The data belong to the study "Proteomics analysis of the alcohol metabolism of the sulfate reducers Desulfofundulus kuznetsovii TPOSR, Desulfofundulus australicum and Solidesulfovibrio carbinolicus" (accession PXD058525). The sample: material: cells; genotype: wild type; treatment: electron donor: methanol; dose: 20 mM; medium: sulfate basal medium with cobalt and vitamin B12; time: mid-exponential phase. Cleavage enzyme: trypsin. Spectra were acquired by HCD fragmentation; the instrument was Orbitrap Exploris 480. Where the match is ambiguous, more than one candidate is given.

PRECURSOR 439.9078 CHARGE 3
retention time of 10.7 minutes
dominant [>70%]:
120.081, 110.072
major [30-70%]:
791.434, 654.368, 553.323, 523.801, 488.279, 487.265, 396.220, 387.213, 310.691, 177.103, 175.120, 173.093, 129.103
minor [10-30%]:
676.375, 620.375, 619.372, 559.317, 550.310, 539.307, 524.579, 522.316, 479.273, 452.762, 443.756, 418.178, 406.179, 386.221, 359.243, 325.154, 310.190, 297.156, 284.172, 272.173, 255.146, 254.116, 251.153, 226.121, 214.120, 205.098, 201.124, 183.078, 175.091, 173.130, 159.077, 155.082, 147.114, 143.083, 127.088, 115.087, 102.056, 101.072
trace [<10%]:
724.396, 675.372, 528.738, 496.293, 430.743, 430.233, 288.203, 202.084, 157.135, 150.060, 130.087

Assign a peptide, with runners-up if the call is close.
EAAAAIHTGHALR
Estimated confidence: very strong, 99%

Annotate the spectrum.
102.056 → a1
110.072 → immonium H
115.087 → AA-CO internal
143.083 → AA internal
159.077 → TG internal
173.093 → a2
175.120 → y1
183.078 → b2-H2O
214.120 → AAA internal
251.153 → IH internal
254.116 → b3-H2O
288.203 → y2
325.154 → b4-H2O
359.243 → y3
387.213 → y7-H2O 2+
396.220 → y7 2+
443.756 → y8-H2O 2+
452.762 → y8 2+
479.273 → y4-NH3
488.279 → y9 2+
523.801 → y10 2+
550.310 → y11-H2O 2+
553.323 → y5
559.317 → y11 2+
654.368 → y6
791.434 → y7

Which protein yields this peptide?
Acylneuraminate cytidylyltransferase (C3Y92_03640, A0A4P6HGZ9, Solidesulfovibrio carbinolicus), residues 127 to 139.